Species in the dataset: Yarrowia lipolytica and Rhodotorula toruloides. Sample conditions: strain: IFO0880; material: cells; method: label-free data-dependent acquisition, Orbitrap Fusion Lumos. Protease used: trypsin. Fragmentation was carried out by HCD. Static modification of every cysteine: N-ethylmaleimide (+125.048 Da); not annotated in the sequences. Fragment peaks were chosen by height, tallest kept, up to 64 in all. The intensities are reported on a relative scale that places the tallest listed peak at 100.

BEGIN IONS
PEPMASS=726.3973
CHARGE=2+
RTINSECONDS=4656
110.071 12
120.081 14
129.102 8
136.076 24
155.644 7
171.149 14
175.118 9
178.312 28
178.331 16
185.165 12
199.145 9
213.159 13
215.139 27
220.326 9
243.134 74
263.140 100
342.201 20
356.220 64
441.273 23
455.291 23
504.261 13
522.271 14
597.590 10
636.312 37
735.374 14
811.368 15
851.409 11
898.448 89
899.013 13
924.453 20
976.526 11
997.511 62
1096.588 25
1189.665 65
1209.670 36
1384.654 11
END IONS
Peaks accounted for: imm H (110.07), imm F (120.08), int(VV-CO) (171.15), int(LV-CO) (185.17), int(VV) (199.15), int(LV) (213.16), a2 (215.14), b2 (243.13), y2 (263.14), int(ELV) (342.20), b3 (356.22), int(ELVV) (441.27), b4 (455.29), int(PTHSV) (522.27), int(PTHSVN) (636.31), y8 (898.45), y9 (997.51), y10 (1096.59), b11 (1189.67), y11 (1209.67)
Sequences that fit: {"IELVVPTHSVNPF": "90%"}
Mods: none
Molecular formula: C68H106N16O19
Calculated monoisotopic mass: 1450.7820 Da
Precursor error: -1.4 ppm
Intensity explained: 77%
Precursor neutral mass: 1450.780 Da
Peptide ends: one end was not made by the enzyme
Stretches of unproven order: I1-E2, P6-N11, P12-F13